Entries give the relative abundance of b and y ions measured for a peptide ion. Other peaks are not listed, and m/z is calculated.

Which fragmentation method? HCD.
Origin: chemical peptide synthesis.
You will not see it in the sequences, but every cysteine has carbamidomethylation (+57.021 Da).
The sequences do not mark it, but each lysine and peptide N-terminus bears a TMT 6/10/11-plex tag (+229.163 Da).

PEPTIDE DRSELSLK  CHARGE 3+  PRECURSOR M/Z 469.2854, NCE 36
    376.28 100 = y1+
    576.39 94 = y3+
    345.20 72 = b1+
    489.36 62 = y2+
    359.19 56 = b4++
    531.33 35 = y7++
    689.48 32 = y4+
    251.15 21 = b2++
    905.55 19 = y6+
    415.73 7 = b5++
    294.67 6 = b3++
    717.37 5 = b4+
    818.52 5 = y5+
    917.49 5 = b6+
    588.33 4 = b3+

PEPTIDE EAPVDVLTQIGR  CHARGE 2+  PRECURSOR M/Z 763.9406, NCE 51
    741.40 100 = b5+
    359.21 97 = b1+
    430.25 62 = b2+
    175.12 36 = y1+
    786.48 18 = y7+
    232.14 13 = y2+
    840.47 13 = b6+
    626.37 11 = b4+
    527.30 10 = b3+
    345.22 9 = y3+
    574.33 6 = y5+
    473.28 4 = y4+
    687.41 4 = y6+
    901.51 3 = y8+
    953.55 3 = b7+
    1097.63 2 = y10+
    1168.67 2 = y11+
    451.26 1 = y8++

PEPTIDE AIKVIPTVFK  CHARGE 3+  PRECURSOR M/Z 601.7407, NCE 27
    492.35 100 = b5++
    820.51 31 = y5+
    435.81 10 = b4++
    410.76 6 = y5++
    523.34 5 = y2+
    640.94 5 = b8++
    591.40 4 = b7++
    376.28 2 = y1+
    386.28 2 = b3++
    622.41 2 = y3+
    933.60 2 = y6+
    983.70 2 = b5+
    467.30 1 = y6++
    714.47 1 = b9++
    723.46 1 = y4+

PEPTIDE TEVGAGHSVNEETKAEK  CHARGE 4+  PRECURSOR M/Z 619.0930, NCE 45
    744.41 100 = b6+
    616.35 50 = b4+
    687.39 48 = b5+
    460.26 39 = b2+
    376.28 21 = y1+
    559.33 17 = b3+
    576.36 17 = y3+
    441.24 15 = b7++
    484.75 14 = b8++
    505.32 12 = y2+
    331.22 11 = b1+
    517.83 11 = y5++
    703.90 11 = y8++
    796.95 10 = y10++
    753.43 9 = y9++
    646.88 6 = y7++
    582.36 5 = y6++
    1049.54 3 = b16++
    467.31 2 = y4++
    881.47 2 = b7+
    1007.55 2 = y15++

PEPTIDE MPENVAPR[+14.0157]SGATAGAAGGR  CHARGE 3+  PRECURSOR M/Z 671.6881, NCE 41
    361.21 100 = b1+
    701.35 56 = b4+
    827.43 56 = b15++
    175.12 33 = y1+
    587.31 26 = b3+
    875.43 23 = y11+
    826.93 22 = y18++
    800.42 16 = b5+
    559.29 14 = y7+
    788.40 14 = y10+
    871.45 14 = b6+
    488.26 13 = y6+
    660.34 10 = y8+
    713.88 10 = y16++
    360.20 9 = y4+
    791.91 9 = b14++
    571.80 8 = y13++
    289.16 7 = y3+
    607.32 5 = y14++
    778.40 5 = y17++
    919.97 5 = b18++
    232.14 4 = y2+
    431.24 4 = y5+
    727.88 4 = b12++
    731.38 4 = y9+
    656.86 3 = y15++
    458.26 2 = b2+
    569.82 2 = b8++
    677.36 2 = b11++
    763.40 2 = b13++
    891.46 2 = b17++
    968.51 2 = b7+
    216.12 1 = y5++

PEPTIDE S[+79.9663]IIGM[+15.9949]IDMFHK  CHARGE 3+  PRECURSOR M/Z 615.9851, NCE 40
    376.28 100 = y1+
    513.33 80 = y2+
    257.17 75 = y2++
    660.40 22 = y3+
    680.36 20 = b4+
    623.34 15 = b3+
    330.71 14 = y3++
    397.17 12 = b1+
    396.23 10 = y4++
    791.44 8 = y4+
    827.39 7 = b5+
    906.47 7 = y5+
    453.74 5 = y5++
    510.25 4 = b2+
    1055.50 3 = b7+
    1019.55 1 = y6+

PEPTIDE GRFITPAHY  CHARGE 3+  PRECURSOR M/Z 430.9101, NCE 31
    486.80 100 = b7++
    451.28 13 = b6++
    402.75 12 = b5++
    319.14 9 = y2+
    972.58 8 = b7+
    182.08 6 = y1+
    555.32 6 = b8++
    222.15 4 = b2++
    487.23 3 = y4+
    804.49 3 = b5+
    352.23 2 = b4++
    588.28 2 = y5+
    295.68 1 = b3++